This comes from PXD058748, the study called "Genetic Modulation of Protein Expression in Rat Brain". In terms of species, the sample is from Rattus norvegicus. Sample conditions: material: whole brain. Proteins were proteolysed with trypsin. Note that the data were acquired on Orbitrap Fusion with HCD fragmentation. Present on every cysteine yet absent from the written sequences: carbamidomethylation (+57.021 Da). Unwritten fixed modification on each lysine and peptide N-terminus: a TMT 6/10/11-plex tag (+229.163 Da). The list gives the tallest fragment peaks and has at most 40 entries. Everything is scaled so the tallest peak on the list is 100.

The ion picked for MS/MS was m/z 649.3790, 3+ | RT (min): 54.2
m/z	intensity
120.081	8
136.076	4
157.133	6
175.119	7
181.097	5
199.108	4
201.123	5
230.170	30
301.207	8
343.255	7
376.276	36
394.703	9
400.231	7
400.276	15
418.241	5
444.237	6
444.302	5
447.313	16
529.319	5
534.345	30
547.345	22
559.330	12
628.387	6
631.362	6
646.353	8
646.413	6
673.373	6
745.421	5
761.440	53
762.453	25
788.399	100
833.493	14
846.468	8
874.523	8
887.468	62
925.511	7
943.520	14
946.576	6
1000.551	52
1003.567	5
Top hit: ITDNDVLIALDSAK (0.99)
Modified residues: only the fixed ones | Formula: C80[13C]8H150N18[15N]2O28 | Theoretical neutral mass: 1945.1138 Da | Precursor error: +0.7 ppm | Share of listed intensity explained: 63% | Bonds covered: 12 of 13 | Measured neutral mass: 1945.115 Da
Matched peaks:
230.170 → whole tag
343.255 → b1
376.276 → y1
444.302 → b2
447.313 → y2
534.345 → y3
559.330 → b3
631.362 → y4-H2O
673.373 → b4
762.453 → y5
788.399 → b5
833.493 → y6
887.468 → b6
946.576 → y7
1000.551 → b7